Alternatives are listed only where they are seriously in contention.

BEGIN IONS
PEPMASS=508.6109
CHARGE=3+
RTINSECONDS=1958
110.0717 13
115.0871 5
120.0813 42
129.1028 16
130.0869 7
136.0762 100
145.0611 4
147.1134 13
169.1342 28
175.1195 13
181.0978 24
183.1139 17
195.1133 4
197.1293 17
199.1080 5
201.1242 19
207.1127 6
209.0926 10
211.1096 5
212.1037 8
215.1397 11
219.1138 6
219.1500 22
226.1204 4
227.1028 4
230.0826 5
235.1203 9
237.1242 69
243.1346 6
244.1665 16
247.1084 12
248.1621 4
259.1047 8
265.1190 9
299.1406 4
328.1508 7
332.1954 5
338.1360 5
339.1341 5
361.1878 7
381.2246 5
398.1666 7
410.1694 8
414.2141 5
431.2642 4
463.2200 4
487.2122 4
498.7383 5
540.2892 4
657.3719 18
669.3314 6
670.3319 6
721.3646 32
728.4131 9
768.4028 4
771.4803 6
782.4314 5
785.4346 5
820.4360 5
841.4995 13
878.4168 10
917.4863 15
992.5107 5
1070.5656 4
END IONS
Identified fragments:
mz,ion
110.07,imm(H)
129.10,y1-H2O+
130.09,y1-NH3+
136.08,imm(Y)
147.11,y1+
201.12,a2+
211.11,b2-H2O+
259.10,SGN internal
414.21,HLY internal
487.21,b5+
657.37,y5+
728.41,y6+
841.50,y7+
Best match: EVSGNPVIAPHLYK - 0.90
Precursor error: -2.3 ppm | Share of listed intensity explained: 30% | Bond coverage: 5 of 13 | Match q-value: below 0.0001 | Precursor neutral mass: 1522.811 Da

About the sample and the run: Proteins were proteolysed with trypsin. The technique used to fragment the peptides was HCD.